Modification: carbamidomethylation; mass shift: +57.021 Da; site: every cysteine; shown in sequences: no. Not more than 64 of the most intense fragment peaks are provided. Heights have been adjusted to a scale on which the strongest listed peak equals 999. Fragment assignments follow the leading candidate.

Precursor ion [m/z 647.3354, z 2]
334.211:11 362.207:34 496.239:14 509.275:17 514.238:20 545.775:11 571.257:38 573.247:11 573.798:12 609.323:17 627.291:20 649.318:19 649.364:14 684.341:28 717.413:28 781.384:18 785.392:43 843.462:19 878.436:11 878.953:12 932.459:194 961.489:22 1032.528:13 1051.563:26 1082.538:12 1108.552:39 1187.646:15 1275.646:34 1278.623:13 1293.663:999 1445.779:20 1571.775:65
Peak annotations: 514.238 y4; 571.257 y5 +G; 684.341 y6 +I; 785.392 y7 +T; 932.459 y8 +F; 573.798 y9^2 +K[hydroxyisobutyryl]; 362.207 b2 +FK[hydroxyisobutyryl]; 509.275 b3 +F; 878.436 b7-NH3; 334.211 a2; 1293.663 parent
ID: FK[hydroxyisobutyryl]FTIGDHSR
Certainty: fairly confident, 90%
Modified residues: hydroxyisobutyrylation on K2; Molecular formula: C59H88N16O17; Monoisotopic mass: 1292.6513 Da; Precursor error: +3.8 ppm; Matched intensity: 76%; Bonds covered: 6 of 9; Observed mass: 1292.656 Da; Stretches of unproven order: D7-R10

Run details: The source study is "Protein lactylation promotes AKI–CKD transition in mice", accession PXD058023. The material is from Mus musculus. Sample conditions: material: kidney. For digestion, trypsin was used. Spectrometer: timsTOF Pro. The peak lists were processed by MaxQuant, which moves fragments of known charge to their 1+ m/z.